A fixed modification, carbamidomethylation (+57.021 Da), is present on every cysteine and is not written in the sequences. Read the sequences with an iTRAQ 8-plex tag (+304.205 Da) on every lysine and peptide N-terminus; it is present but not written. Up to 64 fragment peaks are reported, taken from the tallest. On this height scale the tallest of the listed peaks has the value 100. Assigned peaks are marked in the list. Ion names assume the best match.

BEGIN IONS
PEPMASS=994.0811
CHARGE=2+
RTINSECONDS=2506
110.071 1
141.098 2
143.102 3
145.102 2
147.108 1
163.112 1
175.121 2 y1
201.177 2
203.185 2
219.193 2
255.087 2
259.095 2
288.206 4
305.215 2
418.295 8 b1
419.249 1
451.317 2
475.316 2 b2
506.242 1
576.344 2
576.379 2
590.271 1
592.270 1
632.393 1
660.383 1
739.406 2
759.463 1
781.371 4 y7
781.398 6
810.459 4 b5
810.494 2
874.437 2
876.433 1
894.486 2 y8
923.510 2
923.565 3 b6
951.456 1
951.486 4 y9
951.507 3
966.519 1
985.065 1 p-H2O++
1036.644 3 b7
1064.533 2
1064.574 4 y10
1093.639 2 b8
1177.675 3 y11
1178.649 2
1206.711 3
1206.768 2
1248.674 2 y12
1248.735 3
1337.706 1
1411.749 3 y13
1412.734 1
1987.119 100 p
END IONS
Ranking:
1) LGTYALIGLPSSYATR [99%]
PTMs: only the fixed ones
Theoretical neutral mass: 1986.1093 Da
Matched intensity: 67%
Backbone bonds with an ion: 10 of 15
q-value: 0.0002
Observed mass: 1986.148 Da
Order not fixed by the main ion series: P10-T15

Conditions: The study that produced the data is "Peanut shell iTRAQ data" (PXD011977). Sample from Arachis hypogaea. The sample: run type: fraction series; material: shell; extract: high-pH reversed-phase peptide fraction; itraq channels: mixed treatment conditions. Enzyme: trypsin. The instrument used was TripleTOF 5600.